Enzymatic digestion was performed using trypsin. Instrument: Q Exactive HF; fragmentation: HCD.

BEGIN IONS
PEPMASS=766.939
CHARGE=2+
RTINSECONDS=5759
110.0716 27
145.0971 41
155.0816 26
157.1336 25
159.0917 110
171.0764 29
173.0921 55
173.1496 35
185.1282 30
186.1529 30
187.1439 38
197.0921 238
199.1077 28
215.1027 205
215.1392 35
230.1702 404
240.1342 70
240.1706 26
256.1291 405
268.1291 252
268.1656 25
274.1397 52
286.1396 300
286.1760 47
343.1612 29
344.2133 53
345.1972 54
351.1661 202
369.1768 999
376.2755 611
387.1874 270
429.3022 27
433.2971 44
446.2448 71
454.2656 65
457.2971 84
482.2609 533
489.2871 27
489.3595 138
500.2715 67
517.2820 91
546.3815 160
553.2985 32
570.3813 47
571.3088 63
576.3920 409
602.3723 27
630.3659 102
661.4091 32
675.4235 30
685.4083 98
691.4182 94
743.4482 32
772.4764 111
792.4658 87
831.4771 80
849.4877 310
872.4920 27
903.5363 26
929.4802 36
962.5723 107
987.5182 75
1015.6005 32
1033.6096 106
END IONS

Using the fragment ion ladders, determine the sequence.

At charge 2+, a precursor m/z of 766.939 gives a neutral mass of 1531.863 Da.

y series, reading in from the C-terminus, initial value water plus a proton (19.018):
y1 376.2755: +357.2577 = K(+229.16)
y2 489.3595: +113.0840 = L/I
y3 576.3920: +87.0325 = S
y4 691.4182: +115.0262 = D
y5 792.4658: +101.0476 = T
y6 849.4877: +57.0219 = G
y7 962.5723: +113.0846 = L/I
y8 1033.6096: +71.0373 = A
Delta (MH+ - last y): 499.26 = an unread stretch

From a start of one proton (1.007), the b ions read from the N-terminal end:
b2 215.1027: +214.0954 = possibly D + V (order not shown)
b3 286.1396: +71.0369 = A
b4 387.1874: +101.0478 = T
b5 500.2715: +113.0841 = L/I
b6 571.3088: +71.0373 = A

Sequence with mass gaps: [214.0954 Da]ATLALGTDSLK[+229.1629]. Read L as L or I.

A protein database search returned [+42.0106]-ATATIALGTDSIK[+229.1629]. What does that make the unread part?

Gap 214.0954 -> [+42.0106]-AT (214.095)
Calculated mass 1531.866 Da; observed 1531.863 Da.

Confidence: almost certain
Interpreted peaks: [(369.1768, "b4-H2O"), (376.2755, "y1"), (482.2609, "b5-H2O"), (576.3920, "y3"), (256.1291, "int. TAT-H2O"), (230.1702, "intact tag"), (849.4877, "y6"), (286.1396, "b3"), (387.1874, "b4"), (268.1291, "b3-H2O"), (197.0921, "b2-H2O"), (215.1027, "b2"), (489.3595, "y2"), (962.5723, "y7"), (1033.6096, "y8"), (691.4182, "y4"), (792.4658, "y5"), (831.4771, "y6-H2O"), (500.2715, "b5"), (571.3088, "b6"), (173.0921, "int. TA"), (274.1397, "int. TAT"), (286.1760, "int. ATI"), (145.0971, "int. TA-CO"), (187.1439, "int. TI-CO"), (215.1392, "int. TI"), (1015.6005, "y8-H2O"), (553.2985, "b6-H2O"), (185.1282, "int. IA"), (155.0816, "int. TA-H2O"), (268.1656, "int. ATI-H2O"), (157.1336, "int. IA-CO")]
Likely interfering peptide: [+229.1629]-NLIDEDGNNQWPEGLK[+229.1629]/3 at m/z 767.40, with b2 457.2971, y3 546.3815, b3 570.3813, y4 675.4235, b4 685.4083, y5 772.4764, b6 929.4802